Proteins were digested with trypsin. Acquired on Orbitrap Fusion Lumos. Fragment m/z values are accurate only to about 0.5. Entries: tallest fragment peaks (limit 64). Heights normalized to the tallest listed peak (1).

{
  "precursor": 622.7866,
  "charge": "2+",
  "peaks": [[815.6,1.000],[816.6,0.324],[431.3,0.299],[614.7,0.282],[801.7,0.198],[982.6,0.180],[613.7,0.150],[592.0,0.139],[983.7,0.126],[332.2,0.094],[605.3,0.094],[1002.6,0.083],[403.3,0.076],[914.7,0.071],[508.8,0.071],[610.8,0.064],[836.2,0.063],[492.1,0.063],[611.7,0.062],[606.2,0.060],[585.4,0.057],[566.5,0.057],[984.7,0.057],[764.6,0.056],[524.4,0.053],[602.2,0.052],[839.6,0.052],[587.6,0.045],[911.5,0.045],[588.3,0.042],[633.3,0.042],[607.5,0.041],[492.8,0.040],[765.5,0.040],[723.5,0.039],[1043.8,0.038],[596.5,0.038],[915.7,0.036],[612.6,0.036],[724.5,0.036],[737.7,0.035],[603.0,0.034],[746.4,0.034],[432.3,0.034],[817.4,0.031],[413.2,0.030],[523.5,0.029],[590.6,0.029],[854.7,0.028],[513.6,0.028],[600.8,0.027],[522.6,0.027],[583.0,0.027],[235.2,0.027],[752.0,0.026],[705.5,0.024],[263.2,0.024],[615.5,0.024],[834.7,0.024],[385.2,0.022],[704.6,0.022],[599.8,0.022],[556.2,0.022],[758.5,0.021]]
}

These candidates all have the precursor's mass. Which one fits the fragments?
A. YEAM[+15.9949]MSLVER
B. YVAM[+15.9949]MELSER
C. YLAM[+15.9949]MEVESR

Answer: B
Totals of matched b and y ions: 2 for A, 8 for B and 2 for C.

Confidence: high, 95%
Ions assigned: 614.7 is p-NH3(2+), 982.6 is y8, 613.7 is p-H2O(2+), 983.7 is y8 13C, 911.5 is y7, 633.3 is y5, 746.4 is y6-H2O, 235.2 is a2, 263.2 is b2